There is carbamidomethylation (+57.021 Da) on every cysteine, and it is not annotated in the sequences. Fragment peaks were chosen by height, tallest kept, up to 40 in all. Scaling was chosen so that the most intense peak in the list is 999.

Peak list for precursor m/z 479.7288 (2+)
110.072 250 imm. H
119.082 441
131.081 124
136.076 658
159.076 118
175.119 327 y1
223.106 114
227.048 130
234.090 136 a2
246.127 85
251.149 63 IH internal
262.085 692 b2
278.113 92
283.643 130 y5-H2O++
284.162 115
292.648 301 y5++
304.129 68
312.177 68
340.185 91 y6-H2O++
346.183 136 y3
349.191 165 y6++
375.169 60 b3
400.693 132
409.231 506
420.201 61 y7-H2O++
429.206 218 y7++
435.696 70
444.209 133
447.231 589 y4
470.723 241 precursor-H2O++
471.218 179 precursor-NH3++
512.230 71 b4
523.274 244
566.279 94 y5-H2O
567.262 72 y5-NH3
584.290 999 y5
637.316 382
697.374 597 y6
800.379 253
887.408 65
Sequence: TCIHTNGR
Reliability: 0.99
Mods: only the fixed ones; Chemical formula: C37H63N15O13S; Precursor mass error: -2.1 ppm; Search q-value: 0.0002; Protein match: Cathepsin B (Ctsb, P10605); Residues the ladder does not order: N6-G7

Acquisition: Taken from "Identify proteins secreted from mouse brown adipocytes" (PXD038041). The sample comes from Mus musculus. Recorded for this sample: strain: immortalized brown preadipocytes; material: conditioned medium of differentiated brown adipocytes; medium: serum-free medium, 24 h; extract: 3-kDa concentrated secreted proteins, in-gel tryptic digest. Proteolysis: trypsin. Instrument = Q Exactive.